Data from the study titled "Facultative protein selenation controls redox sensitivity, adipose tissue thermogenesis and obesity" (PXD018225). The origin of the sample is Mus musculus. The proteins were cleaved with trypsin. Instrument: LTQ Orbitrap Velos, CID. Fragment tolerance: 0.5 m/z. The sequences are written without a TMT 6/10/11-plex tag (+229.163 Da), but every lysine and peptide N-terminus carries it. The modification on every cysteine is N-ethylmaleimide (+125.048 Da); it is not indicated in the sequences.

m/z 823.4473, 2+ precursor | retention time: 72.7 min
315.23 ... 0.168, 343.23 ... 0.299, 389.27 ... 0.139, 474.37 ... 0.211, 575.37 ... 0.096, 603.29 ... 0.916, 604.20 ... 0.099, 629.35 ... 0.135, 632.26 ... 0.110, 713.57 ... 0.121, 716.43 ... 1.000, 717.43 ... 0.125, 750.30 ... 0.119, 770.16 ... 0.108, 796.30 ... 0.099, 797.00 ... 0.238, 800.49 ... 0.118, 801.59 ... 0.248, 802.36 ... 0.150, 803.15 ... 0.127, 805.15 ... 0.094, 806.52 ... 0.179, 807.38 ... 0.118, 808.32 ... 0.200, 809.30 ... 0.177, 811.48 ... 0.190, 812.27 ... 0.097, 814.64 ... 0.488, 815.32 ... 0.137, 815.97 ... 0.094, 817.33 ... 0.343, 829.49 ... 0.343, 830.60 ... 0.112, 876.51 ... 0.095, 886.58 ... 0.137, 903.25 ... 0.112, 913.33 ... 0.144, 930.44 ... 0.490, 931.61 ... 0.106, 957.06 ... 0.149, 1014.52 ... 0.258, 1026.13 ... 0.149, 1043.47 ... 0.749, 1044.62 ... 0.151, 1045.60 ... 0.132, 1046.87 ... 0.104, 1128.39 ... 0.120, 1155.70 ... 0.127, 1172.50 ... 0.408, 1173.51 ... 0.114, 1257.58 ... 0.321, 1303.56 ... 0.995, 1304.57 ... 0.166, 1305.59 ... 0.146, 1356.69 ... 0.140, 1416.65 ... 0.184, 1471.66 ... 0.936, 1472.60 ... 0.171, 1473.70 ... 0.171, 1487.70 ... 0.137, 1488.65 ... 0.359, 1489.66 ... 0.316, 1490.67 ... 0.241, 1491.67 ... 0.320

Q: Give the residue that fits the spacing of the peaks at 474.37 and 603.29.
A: The gap is 128.92, which matches glutamate (E), residue mass 129.04.

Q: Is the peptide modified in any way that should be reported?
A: No, none to report.

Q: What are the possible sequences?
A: IMELLGQNEVDR, 0.99

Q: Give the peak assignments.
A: 315.23 is a1, 343.23 is b1, 389.27 is y3, 474.37 is b2, 575.37 is a3, 603.29 is b3, 604.20 is b3 isotope, 632.26 is y5, 716.43 is b4, 717.43 is b4 isotope, 811.48 is b5-H2O, 814.64 is precursor-H2O++, 817.33 is y7, 829.49 is b5, 830.60 is b5 isotope, 886.58 is b6, 930.44 is y8, 931.61 is y8 isotope, 1014.52 is b7, 1043.47 is y9, 1044.62 is y9 isotope, 1172.50 is y10, 1173.51 is y10 isotope, 1257.58 is b9, 1303.56 is y11, 1304.57 is y11 isotope, 1356.69 is b10, 1471.66 is b11, 1472.60 is b11 isotope

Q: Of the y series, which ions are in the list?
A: y3, y5, y7, y8, y9, y10 and y11.

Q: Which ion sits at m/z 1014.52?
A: The signal at m/z 1014.52 corresponds to b7, namely the first 7 residues (IMELLGQ), charge 1+.